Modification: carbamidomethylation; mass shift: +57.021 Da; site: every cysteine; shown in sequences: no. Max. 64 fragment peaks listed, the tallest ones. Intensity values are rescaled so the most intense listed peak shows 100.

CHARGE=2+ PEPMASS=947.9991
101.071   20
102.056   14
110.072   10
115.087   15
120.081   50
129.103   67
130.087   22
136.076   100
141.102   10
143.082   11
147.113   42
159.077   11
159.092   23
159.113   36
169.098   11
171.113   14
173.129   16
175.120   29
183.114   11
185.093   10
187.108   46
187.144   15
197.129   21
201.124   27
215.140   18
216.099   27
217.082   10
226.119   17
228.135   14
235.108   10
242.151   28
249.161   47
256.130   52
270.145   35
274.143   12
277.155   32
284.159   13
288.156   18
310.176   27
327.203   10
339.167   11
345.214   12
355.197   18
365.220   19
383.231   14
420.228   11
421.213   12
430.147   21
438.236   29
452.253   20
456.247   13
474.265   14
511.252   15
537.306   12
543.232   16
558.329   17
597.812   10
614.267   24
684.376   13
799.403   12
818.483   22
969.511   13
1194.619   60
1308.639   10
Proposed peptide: SVSVTLNPQGLDFVQYK
Conf.: secure
Next best: none found
PTMs: none
Elemental formula: C86H135N21O27
Monoisotopic mass: 1893.9836 Da
Precursor error: +0.0 ppm
Bonds covered: 11 of 16
Protein: mRNA export factor GLE1 (GLE1, Q53GS7)
Residues: 463-479
Protein's organism: Homo sapiens
Residues the ladder does not order: S1-V2, V4-T5, L6-N7, P8-Q9, G10-L11
Ion assignments: [(147.11, "y1 +K"), (310.18, "y2 +Y"), (438.24, "y3 +Q"), (537.31, "y4 +V"), (684.38, "y5 +F"), (799.40, "y6 +D"), (969.51, "y8 +GL"), (1194.62, "y10 +PQ"), (597.81, "y10++"), (187.11, "b2 +SV"), (274.14, "b3 +S"), (474.27, "b5 +VT"), (129.10, "y1-H2O"), (130.09, "y1-NH3"), (420.23, "y3-H2O"), (421.21, "y3-NH3"), (169.10, "b2-H2O"), (256.13, "b3-H2O"), (355.20, "b4-H2O"), (456.25, "b5-H2O"), (159.11, "a2"), (171.11, "internal GL"), (173.13, "internal VT-CO"), (183.11, "internal VT-H2O"), (187.14, "internal TL-CO"), (197.13, "internal TL-H2O"), (201.12, "internal VT"), (215.14, "internal TL"), (226.12, "internal PQ"), (228.14, "internal LN"), (270.15, "internal SVT-H2O"), (288.16, "internal SVT"), (511.25, "internal PQGLD"), (101.07, "immonium Q"), (120.08, "immonium F"), (136.08, "immonium Y")]

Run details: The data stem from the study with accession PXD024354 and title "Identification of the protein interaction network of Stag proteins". The specimen is from Homo sapiens. The digesting enzyme was trypsin. Instrument: Q Exactive. Multiply charged fragments may be listed at their singly charged m/z, since the data were charge-deconvoluted.